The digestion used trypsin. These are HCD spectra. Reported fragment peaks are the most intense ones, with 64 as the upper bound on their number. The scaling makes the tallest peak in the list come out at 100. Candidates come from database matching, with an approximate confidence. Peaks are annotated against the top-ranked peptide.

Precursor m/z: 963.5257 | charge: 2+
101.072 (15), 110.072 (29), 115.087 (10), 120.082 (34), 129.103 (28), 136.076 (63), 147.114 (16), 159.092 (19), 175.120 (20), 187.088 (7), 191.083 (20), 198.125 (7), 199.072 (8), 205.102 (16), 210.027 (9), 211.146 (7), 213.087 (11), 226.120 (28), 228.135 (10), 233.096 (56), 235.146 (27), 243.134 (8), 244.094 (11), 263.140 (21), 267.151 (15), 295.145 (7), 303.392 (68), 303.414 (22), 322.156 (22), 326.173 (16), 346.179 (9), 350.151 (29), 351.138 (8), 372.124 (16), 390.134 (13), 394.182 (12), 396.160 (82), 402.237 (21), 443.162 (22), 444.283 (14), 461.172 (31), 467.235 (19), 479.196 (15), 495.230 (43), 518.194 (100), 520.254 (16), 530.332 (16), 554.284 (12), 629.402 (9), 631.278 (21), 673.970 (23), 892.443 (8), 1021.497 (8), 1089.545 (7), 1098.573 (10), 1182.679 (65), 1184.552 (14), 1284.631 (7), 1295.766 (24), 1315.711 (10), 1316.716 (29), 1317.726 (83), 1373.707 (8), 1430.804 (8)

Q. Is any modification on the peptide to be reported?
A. Yes. To be listed: acetylation on the N-terminus.

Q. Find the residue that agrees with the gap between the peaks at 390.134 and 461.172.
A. The observed gap, 71.038, agrees with the residue mass of alanine (A), 71.037.

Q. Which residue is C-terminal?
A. The residue is lysine (K).

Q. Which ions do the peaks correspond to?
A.
y(1) +K: 147.114
y(4) +PAS: 402.237
y(5) +K: 530.332
y(6) +V: 629.402
y(11): 1182.679
y(12) +I: 1295.766
b(3) +[Acetyl]-MDT: 390.134
b(4) +A: 461.172
b(5) +G: 518.194
b(6) +I: 631.278
y(1)-H2O: 129.103
b(3)-H2O: 372.124
b(4)-H2O: 443.162
IPD internal: 326.173
PDIID internal: 554.284

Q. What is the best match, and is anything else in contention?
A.
- [Acetyl]-MDTAGIIPDIIDVKPASK | 99%

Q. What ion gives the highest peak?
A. The ion b(5) gives the peak at m/z 518.194; it corresponds to the first 5 residues (MDTAG), charge 1+.

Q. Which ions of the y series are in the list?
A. y1, y4, y5, y6, y11 and y12.

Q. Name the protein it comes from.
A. LP12095p (Pebp1, Q9VD01), residues 1 to 18.